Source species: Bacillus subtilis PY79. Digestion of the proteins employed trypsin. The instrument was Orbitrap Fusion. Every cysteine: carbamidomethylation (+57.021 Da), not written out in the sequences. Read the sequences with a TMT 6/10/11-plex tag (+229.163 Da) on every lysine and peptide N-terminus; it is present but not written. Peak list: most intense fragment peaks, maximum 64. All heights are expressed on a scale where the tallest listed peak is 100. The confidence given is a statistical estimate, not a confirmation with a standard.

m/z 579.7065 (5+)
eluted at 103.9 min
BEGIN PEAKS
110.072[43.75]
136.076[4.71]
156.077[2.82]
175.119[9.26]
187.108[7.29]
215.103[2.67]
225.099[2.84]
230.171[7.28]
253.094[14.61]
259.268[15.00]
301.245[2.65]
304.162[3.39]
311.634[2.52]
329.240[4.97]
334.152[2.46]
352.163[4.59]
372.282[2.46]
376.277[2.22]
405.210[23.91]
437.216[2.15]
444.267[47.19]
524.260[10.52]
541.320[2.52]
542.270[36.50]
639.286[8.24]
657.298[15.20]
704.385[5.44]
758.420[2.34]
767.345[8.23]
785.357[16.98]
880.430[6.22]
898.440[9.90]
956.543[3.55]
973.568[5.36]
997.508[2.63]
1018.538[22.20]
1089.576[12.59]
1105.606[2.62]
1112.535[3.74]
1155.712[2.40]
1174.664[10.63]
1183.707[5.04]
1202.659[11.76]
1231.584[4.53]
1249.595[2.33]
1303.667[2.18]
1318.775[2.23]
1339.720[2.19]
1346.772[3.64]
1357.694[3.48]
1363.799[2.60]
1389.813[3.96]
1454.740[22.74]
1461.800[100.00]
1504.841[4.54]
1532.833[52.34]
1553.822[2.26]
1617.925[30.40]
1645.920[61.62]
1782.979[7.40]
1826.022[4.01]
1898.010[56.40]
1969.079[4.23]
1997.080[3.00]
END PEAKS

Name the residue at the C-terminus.
Arginine, R.

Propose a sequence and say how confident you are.
VDPYLRPLYDALHDVLGADHTER [almost certain]

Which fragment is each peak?
m/z 1461.800: b10
m/z 1645.920: b12
m/z 1898.010: b14
m/z 1532.833: b11
m/z 444.267: b2
m/z 110.072: imm(H)
m/z 542.270: y4
m/z 1617.925: a12
m/z 405.210: y3
m/z 785.357: y7
m/z 657.298: y5
m/z 253.094: HD internal
m/z 524.260: y4-H2O
m/z 898.440: y8
m/z 175.119: y1
m/z 639.286: y5-H2O
m/z 767.345: y7-H2O
m/z 1782.979: b13
m/z 187.108: DV-CO internal
m/z 230.171: intact tag
m/z 880.430: y8-H2O
m/z 704.385: b4
m/z 973.568: b6
m/z 1183.707: b8
m/z 329.240: b1
m/z 136.076: imm(Y)
m/z 352.163: HDV internal
m/z 1504.841: a11
m/z 1231.584: y11-H2O
m/z 1969.079: a15
m/z 1112.535: y10
m/z 1346.772: b9
m/z 956.543: b6-NH3
m/z 304.162: y2
m/z 1997.080: b15
m/z 225.099: HD-CO internal
m/z 215.103: DV internal
m/z 301.245: a1
m/z 997.508: y9
m/z 541.320: b3
m/z 1155.712: a8
m/z 1249.595: y11
m/z 1318.775: a9
m/z 437.216: DALH internal

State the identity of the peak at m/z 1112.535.
The peak at m/z 1112.535 is the ion y10, which here means the last 10 residues (DVLGADHTER), charge 1+.